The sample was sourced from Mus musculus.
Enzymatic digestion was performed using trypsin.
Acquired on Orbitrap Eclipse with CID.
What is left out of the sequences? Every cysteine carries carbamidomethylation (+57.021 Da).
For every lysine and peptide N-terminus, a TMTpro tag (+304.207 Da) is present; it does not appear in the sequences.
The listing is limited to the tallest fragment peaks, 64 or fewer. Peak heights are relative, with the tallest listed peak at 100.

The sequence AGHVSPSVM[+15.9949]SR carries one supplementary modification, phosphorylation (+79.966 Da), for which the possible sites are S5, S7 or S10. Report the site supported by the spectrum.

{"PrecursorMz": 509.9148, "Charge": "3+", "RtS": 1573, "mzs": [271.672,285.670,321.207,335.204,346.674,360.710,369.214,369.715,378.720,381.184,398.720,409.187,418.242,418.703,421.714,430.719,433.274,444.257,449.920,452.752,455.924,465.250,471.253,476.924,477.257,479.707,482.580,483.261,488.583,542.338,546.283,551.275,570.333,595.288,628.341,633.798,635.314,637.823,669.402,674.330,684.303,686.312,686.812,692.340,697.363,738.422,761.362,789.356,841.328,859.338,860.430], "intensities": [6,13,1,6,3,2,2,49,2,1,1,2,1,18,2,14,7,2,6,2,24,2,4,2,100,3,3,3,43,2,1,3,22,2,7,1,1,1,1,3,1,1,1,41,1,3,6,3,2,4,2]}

The modified site is S5, giving AGHVS[+79.9663]PSVM[+15.9949]SR. Localization to S5 is in line with y6²⁺ at 346.674, b5²⁺ at 418.703 and y6 at 692.340; localization to S7 is not. The assignment to S5 agrees with y6²⁺ at 346.674, b5²⁺ at 418.703 and y6 at 692.340, while the assignment to S10 does not.

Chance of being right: 0.99
Labelled peaks: prec-H3PO4³⁺ = 477.26, b5-H3PO4²⁺ = 369.72, prec-CH4SO³⁺ = 488.58, y6 = 692.34, b3 = 570.33, b5²⁺ = 418.70, y8-H3PO4²⁺ = 430.72, b3²⁺ = 285.67, b2 = 433.27, y6-CH4SO = 628.34, y7-H3PO4 = 761.36, b4²⁺ = 335.20, y7 = 859.34, y6²⁺ = 346.67, b8-H2O²⁺ = 551.28, y6-H2O = 674.33, y8²⁺ = 479.71, b5-H3PO4 = 738.42, y4-CH4SO = 444.26, y5 = 595.29, a3 = 542.34, y8-H3PO4 = 860.43, y7-H2O = 841.33, y3 = 409.19, b9²⁺ = 633.80, y7-H3PO4²⁺ = 381.18, b4 = 669.40, b6-H3PO4²⁺ = 418.24